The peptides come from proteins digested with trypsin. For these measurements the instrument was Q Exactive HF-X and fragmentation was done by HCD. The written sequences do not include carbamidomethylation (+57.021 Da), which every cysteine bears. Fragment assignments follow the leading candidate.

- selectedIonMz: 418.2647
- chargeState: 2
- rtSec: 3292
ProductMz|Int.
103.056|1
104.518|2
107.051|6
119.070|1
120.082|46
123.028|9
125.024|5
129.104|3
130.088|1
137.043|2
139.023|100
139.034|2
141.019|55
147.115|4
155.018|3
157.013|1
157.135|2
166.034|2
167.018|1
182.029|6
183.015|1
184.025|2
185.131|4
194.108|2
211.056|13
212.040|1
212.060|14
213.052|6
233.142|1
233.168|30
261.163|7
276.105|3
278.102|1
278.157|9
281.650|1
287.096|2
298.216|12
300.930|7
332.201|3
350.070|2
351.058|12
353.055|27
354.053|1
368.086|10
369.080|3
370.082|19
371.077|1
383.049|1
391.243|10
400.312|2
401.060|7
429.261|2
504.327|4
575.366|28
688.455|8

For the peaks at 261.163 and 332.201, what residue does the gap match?
Spacing 71.038 -> alanine (A), residue mass 71.037.

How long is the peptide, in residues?
Peptide length = 7 residues.

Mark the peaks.
F immonium (120.082), a2 (233.168), y5 (575.366), int LAI (298.216), y3 (391.243), y2 (278.157), y6 (688.455), b2 (261.163), y1 (147.115), y4 (504.327), y1-H2O (129.104), b3 (332.201), int AILM (429.261), y1-NH3 (130.088)

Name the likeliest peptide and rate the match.
FLAILMK (99%)

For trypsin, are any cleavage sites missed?
It has none.

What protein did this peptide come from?
NADH:ubiquinone reductase (non-electrogenic) (CKN69_03465, A0A2R7ZTK3, Carnobacterium divergens), residues 373 to 379; the same sequence is also encoded elsewhere (other genes: 2).